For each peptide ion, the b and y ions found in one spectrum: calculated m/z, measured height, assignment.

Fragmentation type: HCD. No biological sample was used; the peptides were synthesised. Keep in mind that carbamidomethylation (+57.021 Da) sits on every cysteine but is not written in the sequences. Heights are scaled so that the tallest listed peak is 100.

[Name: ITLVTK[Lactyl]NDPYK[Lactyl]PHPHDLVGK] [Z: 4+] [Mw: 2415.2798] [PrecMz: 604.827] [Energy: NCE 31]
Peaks
147.113(55.8) [y_1]
152.105(8.2) [y_3^2+]
204.134(25.9) [y_2]
215.139(76.9) [b_2]
303.203(11.7) [y_3]
328.223(18.0) [b_3]
383.216(23.2) [y_7^2+]
427.292(19.6) [b_4]
451.746(5.6) [y_8^2+]
479.266(6.3) [b_8^2+]
487.261(18.8) [y_12^3+]
500.272(36.1) [y_9^2+]
528.339(8.7) [b_5]
531.314(3.1) [y_5]
600.330(19.3) [y_10^2+]
630.323(4.2) [y_15^3+]
681.862(12.1) [y_11^2+]
709.382(10.7) [b_11^2+]
728.455(0.5) [b_6]
730.388(100.0) [y_12^2+]
738.392(7.3) [b_18^3+]
765.425(52.0) [y_7]
787.902(12.5) [y_13^2+]
842.498(2.2) [b_7]
844.923(21.6) [y_14^2+]
902.484(6.7) [y_8]
944.981(2.3) [y_15^2+]
957.525(0.7) [b_8]
995.505(12.1) [y_16^2+]
999.537(46.5) [y_9]
1199.653(1.2) [y_10]
1362.716(4.0) [y_11]
1459.769(2.4) [y_12]
1688.839(0.6) [y_14]
$$$$

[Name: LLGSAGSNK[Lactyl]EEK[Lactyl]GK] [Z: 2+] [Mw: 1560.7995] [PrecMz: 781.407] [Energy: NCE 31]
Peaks
147.113(26.0) [y_1]
204.134(41.0) [y_2]
227.175(87.2) [b_2]
284.197(12.7) [b_3]
371.229(5.9) [b_4]
404.250(42.0) [y_3]
442.266(14.3) [b_5]
532.267(2.6) [y_8^2+]
533.293(19.7) [y_4]
579.786(8.3) [b_11^2+]
596.296(6.4) [y_10^2+]
662.336(23.0) [y_5]
668.323(11.9) [y_12^2+]
708.354(6.2) [b_13^2+]
724.865(26.7) [y_13^2+]
862.452(20.0) [y_6]
976.495(18.8) [y_7]
1063.527(30.9) [y_8]
1120.548(65.2) [y_9]
1191.585(28.8) [y_10]
1278.617(6.4) [y_11]
1335.639(100.0) [y_12]
$$$$

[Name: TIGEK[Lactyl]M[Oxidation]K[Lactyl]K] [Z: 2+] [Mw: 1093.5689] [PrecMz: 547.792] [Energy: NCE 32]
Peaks
147.113(11.0) [y_1]
215.139(32.1) [b_2]
272.160(7.6) [b_3]
301.163(0.5) [b_5^2+]
347.229(11.3) [y_2]
347.694(2.9) [y_4^2+]
401.203(4.9) [b_4]
412.215(1.5) [y_5^2+]
440.726(13.2) [y_6^2+]
494.264(6.4) [y_3]
497.268(6.5) [y_7^2+]
694.380(13.2) [y_4]
748.355(0.1) [b_6]
823.423(5.7) [y_5]
880.444(100.0) [y_6]
993.529(1.8) [y_7]
$$$$

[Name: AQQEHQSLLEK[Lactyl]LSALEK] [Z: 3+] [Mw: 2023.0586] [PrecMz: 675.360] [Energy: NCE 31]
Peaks
147.113(67.1) [y_1]
195.123(6.8) [y_3^2+]
200.103(7.5) [b_2]
274.158(10.5) [y_5^2+]
276.155(26.8) [y_2]
389.239(5.0) [y_3]
405.180(22.0) [b_7^2+]
430.758(20.9) [y_7^2+]
457.204(13.6) [b_4]
460.277(44.3) [y_4]
518.265(5.9) [b_9^2+]
547.309(69.3) [y_5]
551.821(4.4) [y_9^2+]
594.263(33.0) [b_5]
660.393(30.3) [y_6]
682.844(6.0) [b_11^2+]
809.354(43.9) [b_7]
860.509(27.1) [y_7]
912.989(14.1) [y_15^2+]
922.438(40.8) [b_8]
989.551(100.0) [y_8]
1035.522(5.4) [b_9]
1102.635(23.7) [y_9]
1164.564(56.3) [b_10]
1215.719(5.0) [y_10]
1430.810(17.3) [y_12]
$$$$

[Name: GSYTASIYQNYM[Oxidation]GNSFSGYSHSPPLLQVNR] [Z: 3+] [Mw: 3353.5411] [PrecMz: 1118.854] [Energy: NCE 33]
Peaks
175.119(13.8) [y_1]
289.162(7.8) [y_2]
409.172(6.4) [b_4]
516.289(15.8) [y_4]
629.373(11.2) [y_5]
839.510(14.2) [y_7]
894.955(6.5) [y_16^2+]
936.562(100.0) [y_8]
980.487(5.8) [y_18^2+]
1023.595(36.1) [y_9]
1160.653(12.6) [y_10]
1247.686(15.0) [y_11]
1467.770(8.2) [y_13]
1554.802(7.0) [y_14]
$$$$

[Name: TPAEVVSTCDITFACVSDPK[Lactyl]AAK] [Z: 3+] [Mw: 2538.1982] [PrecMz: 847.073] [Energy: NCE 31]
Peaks
147.113(15.9) [y_1]
199.108(3.6) [b_2]
218.150(11.4) [y_2]
270.145(5.7) [b_3]
289.187(11.4) [y_3]
399.187(5.9) [b_4]
489.303(10.6) [y_4]
498.256(14.1) [b_5]
524.261(6.3) [y_9^2+]
559.779(11.2) [y_10^2+]
586.356(100.0) [y_5]
597.324(42.6) [b_6]
683.837(2.3) [y_12^2+]
684.356(13.2) [b_7]
701.383(15.8) [y_6]
788.415(40.9) [y_7]
887.483(44.8) [y_8]
1060.462(1.1) [b_10]
1071.016(7.9) [y_19^2+]
1265.620(1.8) [y_11]
$$$$

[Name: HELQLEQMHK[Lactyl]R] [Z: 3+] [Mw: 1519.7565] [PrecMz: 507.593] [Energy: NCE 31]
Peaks
175.119(35.1) [y_1]
254.629(26.0) [b_4^2+]
256.651(36.4) [y_3^2+]
267.109(57.9) [b_2]
311.171(7.0) [b_5^2+]
322.171(7.2) [y_4^2+]
375.235(40.1) [y_2]
375.693(10.1) [b_6^2+]
380.193(26.6) [b_3]
386.200(2.8) [y_5^2+]
439.722(1.2) [b_7^2+]
450.721(3.0) [y_6^2+]
505.242(1.0) [b_8^2+]
507.263(100.0) [y_7^2+]
512.294(97.7) [y_3]
571.293(11.7) [y_8^2+]
621.336(61.8) [b_5]
627.835(26.5) [y_9^2+]
643.334(61.5) [y_4]
673.830(1.7) [b_10^2+]
692.356(12.3) [y_10^2+]
750.378(26.6) [b_6]
771.393(57.7) [y_5]
878.437(11.5) [b_7]
900.436(38.8) [y_6]
1009.477(5.0) [b_8]
1013.520(28.3) [y_7]
1141.578(6.3) [y_8]
$$$$

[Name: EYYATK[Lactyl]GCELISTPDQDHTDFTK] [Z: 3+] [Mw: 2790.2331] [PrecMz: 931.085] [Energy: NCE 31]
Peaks
147.113(22.7) [y_1]
248.160(22.1) [y_2]
293.113(100.0) [b_2]
374.685(3.0) [y_6^2+]
395.229(28.4) [y_3]
432.198(9.2) [y_7^2+]
443.203(0.9) [b_7^2+]
456.177(46.8) [b_3]
510.256(11.2) [y_4]
527.214(14.6) [b_4]
587.740(2.3) [b_9^2+]
602.267(58.8) [y_10^2+]
611.304(24.5) [y_5]
628.261(11.2) [b_5]
652.791(22.9) [y_11^2+]
696.307(11.3) [y_12^2+]
744.340(8.0) [b_12^2+]
748.362(29.2) [y_6]
752.849(3.7) [y_13^2+]
863.389(6.0) [y_7]
885.399(8.0) [b_7]
982.439(6.2) [y_17^2+]
991.448(12.9) [y_8]
1106.475(11.0) [y_9]
1174.472(2.7) [b_9]
1203.528(88.8) [y_10]
1250.071(4.4) [y_21^2+]
1287.556(0.5) [b_10]
1304.575(16.5) [y_11]
1391.607(81.1) [y_12]
1487.672(0.5) [b_12]
1504.691(18.8) [y_13]
1617.776(4.6) [y_14]
1746.818(1.2) [y_15]
1963.870(2.9) [y_17]
$$$$

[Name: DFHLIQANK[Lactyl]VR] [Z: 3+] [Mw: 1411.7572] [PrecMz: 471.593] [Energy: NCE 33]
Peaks
175.119(46.5) [y_1]
237.655(1.6) [y_3^2+]
263.103(1.3) [b_2]
274.187(43.8) [y_2]
313.668(1.9) [b_5^2+]
377.698(1.3) [b_6^2+]
400.162(100.0) [b_3]
474.303(38.8) [y_3]
513.246(69.0) [b_4]
588.346(56.7) [y_4]
626.330(28.6) [b_5]
659.383(56.7) [y_5]
754.388(12.0) [b_6]
787.442(4.2) [y_6]
825.425(4.3) [b_7]
900.526(1.8) [y_7]
939.468(2.0) [b_8]
$$$$

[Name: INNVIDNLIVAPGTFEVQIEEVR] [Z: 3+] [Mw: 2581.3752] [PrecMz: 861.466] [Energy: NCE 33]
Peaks
175.119(13.2) [y_1]
228.134(23.5) [b_2]
274.187(21.6) [y_2]
342.177(19.6) [b_3]
387.211(0.8) [y_6^2+]
403.230(15.0) [y_3]
441.246(17.8) [b_4]
532.273(18.1) [y_4]
554.330(5.8) [b_5]
645.357(24.8) [y_5]
669.357(7.2) [b_6]
702.362(36.5) [y_12^2+]
737.880(9.7) [y_13^2+]
773.415(39.0) [y_6]
783.400(24.2) [b_7]
872.484(46.0) [y_7]
896.484(42.4) [b_8]
1001.526(40.4) [y_8]
1009.568(11.8) [b_9]
1071.576(1.7) [y_19^2+]
1108.636(3.5) [b_10]
1148.595(31.7) [y_9]
1179.673(4.3) [b_11]
1249.642(12.8) [y_10]
1306.664(25.4) [y_11]
1403.717(100.0) [y_12]
1474.754(18.2) [y_13]
1573.822(11.6) [y_14]
1686.906(0.7) [y_15]
$$$$

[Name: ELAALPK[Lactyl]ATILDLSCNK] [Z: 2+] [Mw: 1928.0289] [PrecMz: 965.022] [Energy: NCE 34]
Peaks
147.113(23.8) [y_1]
243.134(100.0) [b_2]
261.156(17.7) [y_2]
314.171(92.2) [b_3]
385.208(90.7) [b_4]
498.292(18.2) [b_5]
$$$$

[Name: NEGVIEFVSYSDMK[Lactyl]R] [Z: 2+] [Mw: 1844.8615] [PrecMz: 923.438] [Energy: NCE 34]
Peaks
175.119(25.4) [y_1]
244.093(98.2) [b_2]
301.114(100.0) [b_3]
375.235(4.9) [y_2]
400.183(45.4) [b_4]
506.276(35.4) [y_3]
513.267(3.5) [b_5]
621.302(8.5) [y_4]
642.309(2.0) [b_6]
708.334(24.3) [y_5]
789.378(1.7) [b_7]
871.398(27.9) [y_6]
958.430(93.4) [y_7]
1057.498(62.1) [y_8]
1204.567(82.5) [y_9]
1333.609(94.4) [y_10]
1446.693(95.8) [y_11]
1545.762(8.9) [y_12]
1602.783(15.3) [y_13]
$$$$